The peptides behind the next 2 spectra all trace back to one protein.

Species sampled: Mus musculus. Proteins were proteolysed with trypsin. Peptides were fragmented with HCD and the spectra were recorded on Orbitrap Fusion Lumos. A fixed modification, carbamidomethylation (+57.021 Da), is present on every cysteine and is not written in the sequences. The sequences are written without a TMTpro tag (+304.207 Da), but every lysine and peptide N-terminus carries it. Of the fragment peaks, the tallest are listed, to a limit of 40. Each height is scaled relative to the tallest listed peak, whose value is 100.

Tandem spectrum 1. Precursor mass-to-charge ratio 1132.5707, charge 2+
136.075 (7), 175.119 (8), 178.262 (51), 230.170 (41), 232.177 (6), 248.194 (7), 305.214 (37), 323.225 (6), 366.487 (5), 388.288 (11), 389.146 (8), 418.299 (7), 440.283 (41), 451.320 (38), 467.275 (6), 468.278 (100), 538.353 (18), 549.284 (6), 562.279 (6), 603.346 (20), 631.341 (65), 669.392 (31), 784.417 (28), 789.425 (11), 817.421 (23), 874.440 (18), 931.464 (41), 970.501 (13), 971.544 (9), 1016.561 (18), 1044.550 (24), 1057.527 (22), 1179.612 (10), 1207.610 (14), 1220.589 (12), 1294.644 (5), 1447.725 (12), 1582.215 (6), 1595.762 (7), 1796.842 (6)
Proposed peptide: YYWGGLYSWDMSK
Confidence: 99%
Explained peaks: {"immonium Y": 136.08, "intact tag": 305.21, "int. SWD": 389.15, "a1": 440.28, "y1": 451.32, "b1": 468.28, "y2": 538.35, "a2": 603.35, "b2": 631.34, "y3": 669.39, "y4": 784.42, "a3": 789.43, "b3": 817.42, "b4": 874.44, "b5": 931.46, "y5": 970.50, "b6": 1044.55, "y6": 1057.53, "a7": 1179.61, "b7": 1207.61, "y7": 1220.59, "b8": 1294.64, "y10": 1447.73, "b10": 1595.76}

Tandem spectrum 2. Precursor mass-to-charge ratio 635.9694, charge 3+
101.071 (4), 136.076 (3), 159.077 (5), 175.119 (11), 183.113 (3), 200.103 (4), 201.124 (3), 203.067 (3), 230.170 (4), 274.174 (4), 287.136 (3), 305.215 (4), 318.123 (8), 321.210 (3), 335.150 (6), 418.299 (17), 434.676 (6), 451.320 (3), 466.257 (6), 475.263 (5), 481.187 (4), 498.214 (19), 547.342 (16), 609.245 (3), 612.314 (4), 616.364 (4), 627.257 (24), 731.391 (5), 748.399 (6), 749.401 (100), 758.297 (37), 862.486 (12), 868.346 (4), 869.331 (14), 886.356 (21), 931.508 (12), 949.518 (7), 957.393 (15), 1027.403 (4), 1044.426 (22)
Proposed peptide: LESDISAQMEYCR
Confidence: 90%
Explained peaks: {"immonium Q": 101.07, "immonium Y": 136.08, "int. SA": 159.08, "y1": 175.12, "int. IS-H2O": 183.11, "int. AQ": 200.10, "int. IS": 201.12, "int. SD": 203.07, "int. SAQ": 287.14, "intact tag": 305.22, "y2-NH3": 318.12, "y2": 335.15, "b1": 418.30, "y6-H2O^2+": 434.68, "y3-NH3": 481.19, "y3": 498.21, "b2": 547.34, "y4-H2O": 609.25, "b3-H2O": 616.36, "y4": 627.26, "b4-H2O": 731.39, "b4": 749.40, "y5": 758.30, "b5": 862.49, "y6-H2O": 868.35, "y6-NH3": 869.33, "y6": 886.36, "b6-H2O": 931.51, "b6": 949.52, "y7": 957.39, "y8-NH3": 1027.40, "y8": 1044.43}

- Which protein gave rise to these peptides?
  Fibrinogen beta chain (Fgb, Q8K0E8).

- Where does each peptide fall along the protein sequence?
  LESDISAQMEYCR (202-214), YYWGGLYSWDMSK (436-448).

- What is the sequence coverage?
  covered=26; length=481 residues; coverage=5%